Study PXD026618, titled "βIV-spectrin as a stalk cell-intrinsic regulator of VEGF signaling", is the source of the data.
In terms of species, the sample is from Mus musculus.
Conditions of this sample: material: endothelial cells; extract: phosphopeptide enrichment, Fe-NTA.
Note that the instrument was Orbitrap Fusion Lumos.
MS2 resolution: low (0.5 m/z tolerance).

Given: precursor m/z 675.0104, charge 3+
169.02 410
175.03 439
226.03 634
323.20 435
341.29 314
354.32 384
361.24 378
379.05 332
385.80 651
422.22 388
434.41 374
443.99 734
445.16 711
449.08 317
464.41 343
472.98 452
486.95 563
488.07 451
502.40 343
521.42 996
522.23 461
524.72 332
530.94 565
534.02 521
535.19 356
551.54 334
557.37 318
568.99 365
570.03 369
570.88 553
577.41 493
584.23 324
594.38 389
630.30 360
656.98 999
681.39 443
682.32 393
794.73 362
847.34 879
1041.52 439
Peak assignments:
169.02 b2
175.03 y1
570.03 y10^2+
584.23 y5
681.39 y6
847.34 y8-98
Best hit: APAPPPPQQPPPS(+79.97)PVVPNR
ID confidence: 99%
Formula: C89H140N25O27P
Monoisotopic mass: 2022.0088 Da
Precursor error: +0.3 ppm
Share of listed intensity explained: 15%
Cleavages seen: 5 of 18
Residues the ladder does not order: A1-P2, A3-Q9, P10-S13, V15-N18